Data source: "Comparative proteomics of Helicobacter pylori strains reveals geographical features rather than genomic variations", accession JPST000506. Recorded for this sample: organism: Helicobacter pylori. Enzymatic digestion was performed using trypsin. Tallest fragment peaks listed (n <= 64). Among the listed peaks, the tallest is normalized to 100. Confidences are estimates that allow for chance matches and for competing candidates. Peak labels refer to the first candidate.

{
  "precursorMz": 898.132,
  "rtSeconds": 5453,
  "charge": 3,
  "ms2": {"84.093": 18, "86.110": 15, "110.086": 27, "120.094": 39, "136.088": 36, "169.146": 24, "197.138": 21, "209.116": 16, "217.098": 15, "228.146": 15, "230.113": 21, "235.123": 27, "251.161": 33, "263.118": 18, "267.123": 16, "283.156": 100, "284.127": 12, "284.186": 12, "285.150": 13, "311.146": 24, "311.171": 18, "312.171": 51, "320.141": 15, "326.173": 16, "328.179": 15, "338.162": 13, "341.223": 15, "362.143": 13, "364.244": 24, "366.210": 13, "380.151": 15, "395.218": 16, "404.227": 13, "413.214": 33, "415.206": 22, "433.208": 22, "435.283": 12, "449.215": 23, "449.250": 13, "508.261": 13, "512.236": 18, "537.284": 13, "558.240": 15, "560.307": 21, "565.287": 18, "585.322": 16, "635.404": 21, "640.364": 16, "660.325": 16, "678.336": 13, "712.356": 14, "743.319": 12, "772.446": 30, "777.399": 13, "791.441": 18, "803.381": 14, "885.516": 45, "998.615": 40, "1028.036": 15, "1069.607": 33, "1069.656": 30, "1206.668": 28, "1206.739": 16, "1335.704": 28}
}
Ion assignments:
y2-18 228.146
b2 311.146
y5 635.404
y6 772.446
b14-18^2 803.381
y7 885.516
y8 998.615
y18^2 1028.036
y9 1069.656
y10 1206.739
y11 1335.704
Rank 1: YFMPVDTYIGGIEHAILHLLYAR
Match confidence: probable, 90%
Competing matches: none
Monoisotopic mass: 2691.3883 Da | Matched intensity: 20% | Protein match: Leucine--tRNA ligase (leuS, P56457) | Protein positions: 517-539 | Species: Helicobacter pylori